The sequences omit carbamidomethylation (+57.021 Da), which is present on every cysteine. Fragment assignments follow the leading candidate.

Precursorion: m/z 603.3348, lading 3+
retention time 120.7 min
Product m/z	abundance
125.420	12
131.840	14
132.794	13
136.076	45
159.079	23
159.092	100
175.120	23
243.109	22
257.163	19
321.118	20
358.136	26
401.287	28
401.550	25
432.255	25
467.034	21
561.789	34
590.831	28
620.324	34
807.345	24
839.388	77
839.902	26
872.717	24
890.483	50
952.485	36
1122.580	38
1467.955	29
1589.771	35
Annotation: 175.120 = y1, 432.255 = y3, 839.388 = y6, 952.485 = y7, 1122.580 = y9, 561.789 = y9^2, 159.079 = b2, 136.076 = imm(Y)
Top candidate: TGLSTLLGILYEDKER
Est. probability: 0.90
Next best: n/a
Modifications: none
Elemental formula: C80H134N20O27
Calculated monoisotopic mass: 1806.9727 Da
Precursor error: +5.4 ppm
Matched intensity: 35%
Backbone bonds with an ion: 6 of 15
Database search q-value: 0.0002
Protein: Protein unc-93 homolog B1 (Unc93b1, Q8VCW4)
Residues: 451-466
Protein's organism: Mus musculus
Precursor neutral mass: 1806.983 Da

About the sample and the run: Sample source (organism): Mus musculus. Recorded for this sample: strain: RENCA; tumor type: renal cancer; extract: membrane-enriched fraction. Protease: trypsin. Instrument: Q Exactive (fragmentation by HCD).